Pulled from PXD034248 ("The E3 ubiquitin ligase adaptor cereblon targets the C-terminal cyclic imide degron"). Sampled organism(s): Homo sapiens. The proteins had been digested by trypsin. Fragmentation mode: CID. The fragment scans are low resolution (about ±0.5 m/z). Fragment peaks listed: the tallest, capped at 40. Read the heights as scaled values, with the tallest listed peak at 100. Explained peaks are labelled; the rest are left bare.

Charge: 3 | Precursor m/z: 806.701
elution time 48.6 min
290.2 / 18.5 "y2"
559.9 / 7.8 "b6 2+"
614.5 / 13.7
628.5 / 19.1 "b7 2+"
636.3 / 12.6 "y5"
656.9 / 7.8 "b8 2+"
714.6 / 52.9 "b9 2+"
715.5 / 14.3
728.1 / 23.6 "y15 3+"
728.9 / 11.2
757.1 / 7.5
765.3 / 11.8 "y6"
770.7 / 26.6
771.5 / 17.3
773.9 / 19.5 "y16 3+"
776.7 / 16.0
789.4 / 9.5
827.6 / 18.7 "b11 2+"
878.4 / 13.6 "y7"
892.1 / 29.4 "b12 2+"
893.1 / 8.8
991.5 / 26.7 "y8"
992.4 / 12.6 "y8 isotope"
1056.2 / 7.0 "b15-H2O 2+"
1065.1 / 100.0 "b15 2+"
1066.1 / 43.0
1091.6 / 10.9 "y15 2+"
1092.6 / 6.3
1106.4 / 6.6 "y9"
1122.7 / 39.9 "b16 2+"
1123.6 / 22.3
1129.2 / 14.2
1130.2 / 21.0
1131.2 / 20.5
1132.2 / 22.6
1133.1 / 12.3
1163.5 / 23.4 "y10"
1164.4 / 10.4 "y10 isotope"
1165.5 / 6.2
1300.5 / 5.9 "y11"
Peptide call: VHK[TMTpro]EC[Carbamidomethyl]C[Carbamidomethyl]HGDLLEC[Carbamidomethyl]ADDR (confident)
PTMs: a TMTpro tag on K3, carbamidomethylation on C5, carbamidomethylation on C6 and carbamidomethylation on C13
Chemical formula: C91[13C]7H157N29[15N]2O34S3
Theoretical neutral mass: 2417.0847 Da
Cleavages seen: 11 of 16
Protein match: Albumin (ALB, P02769)
Protein positions: 264-280
Taxon: Bos taurus
Measured neutral mass: 2417.081 Da